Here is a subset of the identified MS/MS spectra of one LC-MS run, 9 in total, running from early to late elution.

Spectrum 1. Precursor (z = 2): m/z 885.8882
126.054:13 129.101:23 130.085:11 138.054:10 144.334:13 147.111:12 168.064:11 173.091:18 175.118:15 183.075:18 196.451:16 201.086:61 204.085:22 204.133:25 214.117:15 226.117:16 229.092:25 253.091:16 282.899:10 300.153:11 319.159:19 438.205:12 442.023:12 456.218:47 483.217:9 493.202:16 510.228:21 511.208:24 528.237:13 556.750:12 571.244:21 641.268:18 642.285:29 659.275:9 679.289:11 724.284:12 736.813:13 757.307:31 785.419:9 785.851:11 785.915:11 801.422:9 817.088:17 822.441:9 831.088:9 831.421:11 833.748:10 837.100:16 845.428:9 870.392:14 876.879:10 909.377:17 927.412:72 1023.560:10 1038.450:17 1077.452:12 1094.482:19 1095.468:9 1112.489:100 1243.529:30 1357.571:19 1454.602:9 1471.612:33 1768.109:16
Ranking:
#1 EAVNNMGQGLDADHDGK	99%
Theoretical neutral mass: 1769.7639 Da | Mass error: -1.1 ppm | Matched intensity: 70% | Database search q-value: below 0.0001 | Protein: S100 calcium binding protein U (s100u, A0A671UU33) | Organism: Sparus aurata | Residues the ladder does not order: E1-A2, G7-Q8
Explained peaks: 147.11: y1 +K; 204.13: y2 +G; 319.16: y3 +D; 456.22: y4 +H; 571.24: y5 +D; 642.29: y6 +A; 757.31: y7 +D; 870.39: y8 +L; 927.41: y9 +G; 1112.49: y11 +GQ; 556.75: y11(2+); 1243.53: y12 +M; 1357.57: y13 +N; 679.29: y13(2+); 1471.61: y14 +N; 785.85: y15(2+) +V; 201.09: b2 +EA; 300.15: b3 +V; 528.24: b5 +NN; 659.28: b6 +M; 129.10: y1-18; 130.09: y1-17; 438.21: y4-18; 1038.45: y10-17; 1094.48: y11-18; 1095.47: y11-17; 183.08: b2-18; 510.23: b5-18; 511.21: b5-17; 641.27: b6-18; 173.09: a2; 876.88: precursor-18(2+); 214.12: internal VN; 229.09: internal NN; 253.09: internal DH

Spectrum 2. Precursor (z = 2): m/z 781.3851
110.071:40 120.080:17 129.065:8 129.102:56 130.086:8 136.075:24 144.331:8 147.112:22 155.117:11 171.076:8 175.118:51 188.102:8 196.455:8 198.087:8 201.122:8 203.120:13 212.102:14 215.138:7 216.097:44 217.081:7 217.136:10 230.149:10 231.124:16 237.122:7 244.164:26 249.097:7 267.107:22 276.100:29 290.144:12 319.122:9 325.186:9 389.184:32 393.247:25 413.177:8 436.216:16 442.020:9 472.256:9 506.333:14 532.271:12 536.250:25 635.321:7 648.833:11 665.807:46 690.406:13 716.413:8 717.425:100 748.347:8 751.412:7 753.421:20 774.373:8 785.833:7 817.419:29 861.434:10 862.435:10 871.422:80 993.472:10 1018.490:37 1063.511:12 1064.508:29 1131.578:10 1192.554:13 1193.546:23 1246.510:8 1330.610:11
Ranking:
#1 NTSQIFPPTSGGAER	90%
Theoretical neutral mass: 1560.7532 Da | Mass error: +1.5 ppm | Matched intensity: 24% | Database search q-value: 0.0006 | Protein: NUBP iron-sulfur cluster assembly factor 1, cytosolic (NUBP1, A0A671XUI6) | Organism: Sparus aurata | Residues the ladder does not order: N1-T2, S3-Q4, P8-E14
Explained peaks: 175.12: y1 +R; 774.37: y8; 871.42: y9 +P; 436.22: y9(2+); 1018.49: y10 +F; 1131.58: y11 +I; 216.10: b2 +NT; 198.09: b2-18; 413.18: b4-18; 188.10: a2; 120.08: immonium F

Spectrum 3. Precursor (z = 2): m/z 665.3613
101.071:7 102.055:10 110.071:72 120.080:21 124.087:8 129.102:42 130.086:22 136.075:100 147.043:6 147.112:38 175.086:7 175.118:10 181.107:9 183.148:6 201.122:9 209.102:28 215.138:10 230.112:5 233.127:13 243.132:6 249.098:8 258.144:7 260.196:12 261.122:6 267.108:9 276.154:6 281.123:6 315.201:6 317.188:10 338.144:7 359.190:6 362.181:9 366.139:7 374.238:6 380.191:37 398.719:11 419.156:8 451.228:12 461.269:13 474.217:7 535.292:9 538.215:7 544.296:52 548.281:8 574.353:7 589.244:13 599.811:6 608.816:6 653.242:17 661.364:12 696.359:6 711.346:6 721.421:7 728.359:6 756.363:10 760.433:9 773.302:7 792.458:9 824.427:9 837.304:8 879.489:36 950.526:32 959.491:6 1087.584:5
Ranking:
#1 LEHASAFLSNLK	99%
Theoretical neutral mass: 1328.7089 Da | Mass error: -0.6 ppm | Matched intensity: 62% | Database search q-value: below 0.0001 | Protein: Cystathionine gamma-lyase (CTH, A0A671Z3D7) | Organism: Sparus aurata | Residues the ladder does not order: none
Explained peaks: 147.11: y1 +K; 260.20: y2 +L; 374.24: y3 +N; 461.27: y4 +S; 574.35: y5 +L; 721.42: y6 +F; 792.46: y7 +A; 879.49: y8 +S; 950.53: y9 +A; 1087.58: y10 +H; 544.30: y10(2+); 608.82: y11(2+) +E; 243.13: b2 +LE; 380.19: b3 +H; 451.23: b4 +A; 756.36: b7 +SAF; 129.10: y1-18; 130.09: y1-17; 535.29: y10-18(2+); 599.81: y11-18(2+); 362.18: b3-18; 215.14: a2; 181.11: internal HA-28; 201.12: internal LS; 209.10: internal HA; 230.11: internal ASA; 249.10: internal EH-18; 267.11: internal EH; 338.14: internal EHA; 102.06: immonium E; 110.07: immonium H; 120.08: immonium F

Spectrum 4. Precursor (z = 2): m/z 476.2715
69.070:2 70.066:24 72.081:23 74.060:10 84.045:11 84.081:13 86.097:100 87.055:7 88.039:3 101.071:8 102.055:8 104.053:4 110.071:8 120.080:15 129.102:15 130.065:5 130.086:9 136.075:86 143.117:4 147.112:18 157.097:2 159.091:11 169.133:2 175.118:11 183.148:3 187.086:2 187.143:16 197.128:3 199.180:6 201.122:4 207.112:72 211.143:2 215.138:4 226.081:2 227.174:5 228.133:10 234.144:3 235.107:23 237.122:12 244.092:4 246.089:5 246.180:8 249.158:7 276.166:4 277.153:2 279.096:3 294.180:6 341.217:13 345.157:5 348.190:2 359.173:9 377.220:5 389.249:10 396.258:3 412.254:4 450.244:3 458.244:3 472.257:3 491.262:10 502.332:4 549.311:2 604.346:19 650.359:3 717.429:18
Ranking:
#1 AYILNMVK	99%
Theoretical neutral mass: 950.5259 Da | Mass error: +2.6 ppm | Matched intensity: 69% | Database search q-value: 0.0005 | Protein: T-complex protein 1 subunit delta (CCT4, A0A671TEU4) | Organism: Sparus aurata | Residues the ladder does not order: A1-Y2
Explained peaks: 147.11: y1 +K; 246.18: y2 +V; 377.22: y3 +M; 491.26: y4 +N; 604.35: y5 +L; 717.43: y6 +I; 235.11: b2 +AY; 348.19: b3 +I; 129.10: y1-18; 130.09: y1-17; 207.11: a2; 199.18: internal IL-28; 227.17: internal IL; 228.13: internal LN; 246.09: internal NM; 249.16: internal YI-28; 277.15: internal YI; 341.22: internal ILN; 345.16: internal NMV; 359.17: internal LNM; 458.24: internal LNMV; 472.26: internal ILNM; 72.08: immonium V; 84.08: immonium K-17; 86.10: immonium L/I; 87.06: immonium N; 104.05: immonium M; 136.08: immonium Y

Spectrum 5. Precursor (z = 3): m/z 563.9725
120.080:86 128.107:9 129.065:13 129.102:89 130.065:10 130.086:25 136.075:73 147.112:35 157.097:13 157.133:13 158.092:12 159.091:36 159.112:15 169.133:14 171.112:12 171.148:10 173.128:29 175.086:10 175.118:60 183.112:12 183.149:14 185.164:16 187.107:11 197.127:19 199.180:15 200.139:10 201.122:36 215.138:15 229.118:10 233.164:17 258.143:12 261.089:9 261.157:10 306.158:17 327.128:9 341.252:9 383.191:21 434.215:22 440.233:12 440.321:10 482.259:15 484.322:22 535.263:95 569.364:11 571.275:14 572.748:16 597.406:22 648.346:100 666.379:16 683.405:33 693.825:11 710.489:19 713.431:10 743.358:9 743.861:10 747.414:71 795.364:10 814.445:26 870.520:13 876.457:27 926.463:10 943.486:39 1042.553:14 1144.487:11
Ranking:
#1 KLVVENMEVLTQMR	99%
Theoretical neutral mass: 1688.8953 Da | Mass error: +0.2 ppm | Matched intensity: 38% | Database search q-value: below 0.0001 | Protein: Nck-associated protein 1 (NCKAP1, A0A671VT59) | Organism: Sparus aurata | Residues the ladder does not order: K1-V3
Explained peaks: 175.12: y1 +R; 306.16: y2 +M; 434.22: y3 +Q; 535.26: y4 +T; 648.35: y5 +L; 747.41: y6 +V; 876.46: y7 +E; 341.25: b3 +KLV; 440.32: b4 +V; 569.36: b5 +E; 683.41: b6 +N; 814.45: b7 +M; 943.49: b8 +E; 1042.55: b9 +V; 158.09: y1-17; 666.38: b6-17; 926.46: b8-17

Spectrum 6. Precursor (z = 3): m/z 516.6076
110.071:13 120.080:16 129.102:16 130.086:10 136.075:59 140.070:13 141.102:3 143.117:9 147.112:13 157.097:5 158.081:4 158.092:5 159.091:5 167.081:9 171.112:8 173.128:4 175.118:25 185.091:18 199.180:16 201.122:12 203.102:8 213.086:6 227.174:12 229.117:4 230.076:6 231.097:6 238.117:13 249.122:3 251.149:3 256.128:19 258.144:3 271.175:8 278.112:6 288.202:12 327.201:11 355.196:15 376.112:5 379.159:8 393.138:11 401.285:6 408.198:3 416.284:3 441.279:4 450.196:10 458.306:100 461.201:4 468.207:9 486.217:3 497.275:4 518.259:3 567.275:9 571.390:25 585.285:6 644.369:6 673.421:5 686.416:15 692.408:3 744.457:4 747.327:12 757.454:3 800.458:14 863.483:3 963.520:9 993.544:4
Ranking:
#1 ETPSAVYNDIGLLR	99%
Theoretical neutral mass: 1546.7991 Da | Mass error: +1.2 ppm | Matched intensity: 72% | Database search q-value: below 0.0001 | Residues the ladder does not order: E1-T2, P3-A5
Explained peaks: 175.12: y1 +R; 288.20: y2 +L; 401.29: y3 +L; 458.31: y4 +G; 571.39: y5 +I; 686.42: y6 +D; 800.46: y7 +N; 963.52: y8 +Y; 231.10: b2 +ET; 486.22: b5 +PSA; 585.29: b6 +V; 158.09: y1-17; 271.18: y2-17; 441.28: y4-17; 213.09: b2-18; 468.21: b5-18; 567.28: b6-18; 203.10: a2; 143.12: internal AV-28; 157.10: internal PS-28; 167.08: internal PS-18; 171.11: internal AV; 185.09: internal PS; 199.18: internal LL-28; 201.12: internal DI-28; 227.17: internal LL; 229.12: internal DI; 230.08: internal ND; 238.12: internal PSA-18; 256.13: internal PSA; 258.14: internal SAV; 278.11: internal YN; 355.20: internal PSAV; 393.14: internal YND; 518.26: internal PSAVY; 136.08: immonium Y

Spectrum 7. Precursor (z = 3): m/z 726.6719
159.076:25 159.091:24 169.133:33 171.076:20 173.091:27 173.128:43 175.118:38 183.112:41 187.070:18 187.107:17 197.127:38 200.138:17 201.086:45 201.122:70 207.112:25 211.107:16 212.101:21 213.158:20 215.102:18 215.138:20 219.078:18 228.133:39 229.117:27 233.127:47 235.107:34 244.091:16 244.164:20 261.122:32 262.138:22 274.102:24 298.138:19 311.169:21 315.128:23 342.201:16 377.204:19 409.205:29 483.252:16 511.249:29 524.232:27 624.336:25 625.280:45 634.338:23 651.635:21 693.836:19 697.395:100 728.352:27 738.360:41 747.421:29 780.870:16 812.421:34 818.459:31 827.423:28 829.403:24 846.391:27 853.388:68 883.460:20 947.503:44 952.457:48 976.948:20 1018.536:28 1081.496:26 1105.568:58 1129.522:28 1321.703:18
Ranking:
#1 AENPVISADAEEVDLTDFDK	99%
Theoretical neutral mass: 2177.0012 Da | Mass error: -3.4 ppm | Matched intensity: 27% | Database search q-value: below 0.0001 | Protein: DnaJ homolog subfamily A member 2 (DNAJA2, A0A671VM37) | Organism: Sparus aurata | Residues the ladder does not order: A1-E2, P4-V5, S7-E11, D19-K20
Explained peaks: 262.14: y2 +DK; 409.21: y3 +F; 524.23: y4 +D; 625.28: y5 +T; 738.36: y6 +L; 853.39: y7 +D; 952.46: y8 +V; 1081.50: y9 +E; 201.09: b2 +AE; 315.13: b3 +N; 511.25: b5 +PV; 624.34: b6 +I; 173.09: a2; 483.25: a5; 274.10: internal SAD; 311.17: internal NPV

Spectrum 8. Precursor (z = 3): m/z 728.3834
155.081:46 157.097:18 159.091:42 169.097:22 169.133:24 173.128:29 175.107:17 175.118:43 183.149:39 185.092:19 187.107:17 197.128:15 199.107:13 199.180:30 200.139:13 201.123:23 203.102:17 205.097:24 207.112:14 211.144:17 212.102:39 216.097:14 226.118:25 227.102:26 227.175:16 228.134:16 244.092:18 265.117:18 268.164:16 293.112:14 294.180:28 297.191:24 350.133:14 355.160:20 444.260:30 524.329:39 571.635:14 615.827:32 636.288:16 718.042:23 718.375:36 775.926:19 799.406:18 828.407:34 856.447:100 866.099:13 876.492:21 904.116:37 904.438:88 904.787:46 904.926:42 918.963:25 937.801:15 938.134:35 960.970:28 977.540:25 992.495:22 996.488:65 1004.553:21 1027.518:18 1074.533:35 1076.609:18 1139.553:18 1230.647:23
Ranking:
#1 FGGPLPQSWHVNQLSLQFK	90%
Theoretical neutral mass: 2182.1324 Da | Mass error: -1.8 ppm | Matched intensity: 16% | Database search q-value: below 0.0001 | Protein: N-acetyl-alpha-glucosaminidase (NAGLU, A0A671V3V6) | Organism: Sparus aurata | Residues the ladder does not order: F1-G2, G3-L5, P6-H10, N12-S15, L16-Q17, F18-K19
Explained peaks: 294.18: y2 +FK; 268.16: y4(2+) +LQ; 977.54: y8; 1076.61: y9 +V; 856.45: y14(2+); 205.10: b2 +FG; 799.41: y13-17(2+); 159.09: immonium W

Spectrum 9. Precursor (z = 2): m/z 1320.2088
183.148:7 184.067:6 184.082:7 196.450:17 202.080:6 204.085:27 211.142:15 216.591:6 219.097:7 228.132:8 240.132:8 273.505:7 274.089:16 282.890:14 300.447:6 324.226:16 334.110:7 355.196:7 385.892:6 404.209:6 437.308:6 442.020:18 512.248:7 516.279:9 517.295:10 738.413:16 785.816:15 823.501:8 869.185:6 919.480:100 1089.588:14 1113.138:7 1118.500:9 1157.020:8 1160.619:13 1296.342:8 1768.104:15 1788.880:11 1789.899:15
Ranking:
#1 DLWPLLLSAQDNIAGIPSAFLEQK	90%
Theoretical neutral mass: 2638.4007 Da | Mass error: +0.9 ppm | Matched intensity: 47% | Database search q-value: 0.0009 | Protein: Serine/arginine repetitive matrix protein 1 (srrm1, A0A671WD25) | Organism: Sparus aurata | Residues the ladder does not order: D1-P4, S8-I13, G15-I16, P17-F20, E22-K24
Explained peaks: 404.21: y3 +EQK; 517.30: y4 +L; 919.48: y8; 1089.59: y10 +GI; 1160.62: y11 +A; 1788.88: y17; 512.25: b4; 738.41: b6 +LL; 324.23: internal PLL; 355.20: internal GIPS; 437.31: internal PLLL; 516.28: internal PSAFL; 1789.90: y17+i

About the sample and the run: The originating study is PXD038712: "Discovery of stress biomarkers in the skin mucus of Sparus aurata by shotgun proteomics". Sampled organism(s): Sparus aurata. Proteins were proteolysed with trypsin. MS instrument: Q Exactive.